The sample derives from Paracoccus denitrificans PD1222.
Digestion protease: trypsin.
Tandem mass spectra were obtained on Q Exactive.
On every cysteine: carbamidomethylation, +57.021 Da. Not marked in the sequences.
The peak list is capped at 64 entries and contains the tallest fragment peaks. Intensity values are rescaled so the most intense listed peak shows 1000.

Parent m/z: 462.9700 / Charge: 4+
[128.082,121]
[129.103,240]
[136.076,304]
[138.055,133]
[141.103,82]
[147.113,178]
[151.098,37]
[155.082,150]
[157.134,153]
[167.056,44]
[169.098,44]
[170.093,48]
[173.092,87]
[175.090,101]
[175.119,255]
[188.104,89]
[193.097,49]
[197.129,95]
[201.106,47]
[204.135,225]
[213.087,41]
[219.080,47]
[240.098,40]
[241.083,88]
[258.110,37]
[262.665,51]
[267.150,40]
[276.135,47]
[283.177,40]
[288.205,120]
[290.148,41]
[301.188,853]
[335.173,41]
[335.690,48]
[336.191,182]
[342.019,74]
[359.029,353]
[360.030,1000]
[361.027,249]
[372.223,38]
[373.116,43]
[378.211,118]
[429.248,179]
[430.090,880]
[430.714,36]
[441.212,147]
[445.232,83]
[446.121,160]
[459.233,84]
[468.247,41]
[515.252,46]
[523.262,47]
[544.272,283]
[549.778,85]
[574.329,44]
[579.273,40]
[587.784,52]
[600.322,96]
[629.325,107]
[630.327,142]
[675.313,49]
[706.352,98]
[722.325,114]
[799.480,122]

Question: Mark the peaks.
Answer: y(3) at 301.188; imm(Y) at 136.076; y(6) at 544.272; b(2)^2+ at 129.103; y(2) at 204.135; y(5) at 429.248; y(1) at 147.113; b(5) at 600.322; b(8)^2+ at 459.233; b(10)^2+ at 587.784; y(7) at 675.313; b(9)^2+ at 523.262; b(10)-NH3^2+ at 579.273; y(3)-H2O at 283.177; b(3) at 372.223; y(3)^2+ at 151.098

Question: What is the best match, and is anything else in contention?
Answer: KKDPMPGYQEMDGAPGK
Confidence in the match: firm, 99%